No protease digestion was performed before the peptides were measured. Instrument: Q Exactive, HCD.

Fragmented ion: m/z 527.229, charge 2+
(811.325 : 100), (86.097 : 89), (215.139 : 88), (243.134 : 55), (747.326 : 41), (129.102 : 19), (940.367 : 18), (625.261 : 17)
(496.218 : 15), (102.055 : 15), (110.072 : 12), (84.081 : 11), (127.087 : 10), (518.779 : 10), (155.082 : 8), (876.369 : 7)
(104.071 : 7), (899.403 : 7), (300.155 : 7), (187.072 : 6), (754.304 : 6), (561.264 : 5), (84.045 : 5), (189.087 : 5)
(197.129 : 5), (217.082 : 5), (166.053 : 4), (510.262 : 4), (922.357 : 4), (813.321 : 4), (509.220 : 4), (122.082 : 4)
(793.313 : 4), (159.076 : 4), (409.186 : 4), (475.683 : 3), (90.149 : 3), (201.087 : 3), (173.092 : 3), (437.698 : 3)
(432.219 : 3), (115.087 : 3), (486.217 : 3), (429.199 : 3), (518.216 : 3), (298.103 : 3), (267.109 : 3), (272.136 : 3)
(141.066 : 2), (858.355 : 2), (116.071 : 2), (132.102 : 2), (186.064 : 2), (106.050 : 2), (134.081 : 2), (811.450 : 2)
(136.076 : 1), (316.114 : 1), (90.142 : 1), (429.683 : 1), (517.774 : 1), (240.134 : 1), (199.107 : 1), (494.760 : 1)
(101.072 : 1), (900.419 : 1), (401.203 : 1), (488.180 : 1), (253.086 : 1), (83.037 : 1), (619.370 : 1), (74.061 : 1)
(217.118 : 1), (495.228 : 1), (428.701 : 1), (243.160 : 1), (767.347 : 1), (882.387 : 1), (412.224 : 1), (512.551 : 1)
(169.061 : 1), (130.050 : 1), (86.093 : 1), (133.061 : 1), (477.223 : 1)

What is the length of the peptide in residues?
Peptide length = 9 residues.

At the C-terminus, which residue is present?
Serine (S)

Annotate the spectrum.
84.05  immonium E-H2O
86.10  immonium L/I
102.06  immonium E
106.05  y1
159.08  int. EG-CO
169.06  int. EG-H2O
187.07  int. EG
189.09  y2-CH4SO
215.14  a2
217.08  int. ES
243.13  b2
253.09  y2
298.10  int. EGE-H2O
300.16  b3
316.11  int. EGE
401.20  a4
409.19  y3
429.20  b4
432.22  y4-CH4SO
495.23  precursor-CH4SO(2+)
496.22  y4
561.26  y5-CH4SO
625.26  y5
747.33  y7-CH4SO
754.30  y6
793.31  y7-H2O
811.33  y7
876.37  y8-CH4SO
922.36  y8-H2O
940.37  y8

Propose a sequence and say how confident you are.
LEGEESRM(ox)S (0.99)

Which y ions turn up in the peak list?
y1, y2, y3, y4, y5, y6, y7 and y8.

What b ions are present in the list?
b2, b3 and b4.

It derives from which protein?
Keratin, type II cytoskeletal 1b (KRT77, Q7Z794), residues 470 to 478; number of other genes with the same peptide: 1.

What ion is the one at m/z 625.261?
The peak at m/z 625.261 is the ion y5, which here means the last 5 residues (ESRMS), charge 1+.